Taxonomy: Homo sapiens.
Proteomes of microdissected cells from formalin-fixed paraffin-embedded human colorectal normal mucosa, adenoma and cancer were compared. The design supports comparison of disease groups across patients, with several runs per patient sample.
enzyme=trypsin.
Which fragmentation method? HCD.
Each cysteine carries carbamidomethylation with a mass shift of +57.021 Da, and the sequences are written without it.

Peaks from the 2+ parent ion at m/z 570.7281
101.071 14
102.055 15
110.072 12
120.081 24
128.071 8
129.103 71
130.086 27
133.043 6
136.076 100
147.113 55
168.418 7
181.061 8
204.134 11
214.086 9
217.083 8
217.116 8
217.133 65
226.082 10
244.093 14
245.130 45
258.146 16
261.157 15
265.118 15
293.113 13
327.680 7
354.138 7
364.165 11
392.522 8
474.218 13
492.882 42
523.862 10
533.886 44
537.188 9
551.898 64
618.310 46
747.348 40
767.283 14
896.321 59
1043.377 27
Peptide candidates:
  PFECNECGK (0.55)
  PFQ[Deamidated]CNECGK (0.15)
  PFECDQCGK (0.15)
  none of these (0.15)
Precursor neutral mass: 1139.442 Da
Matched peaks (first sequence):
102.055  imm. E
120.081  imm. F
129.103  y1-H2O
130.086  y1-NH3
133.043  imm. C(cam)
147.113  y1
204.134  y2
217.133  a2
245.130  b2
364.165  y3
767.283  y6
896.321  y7
1043.377  y8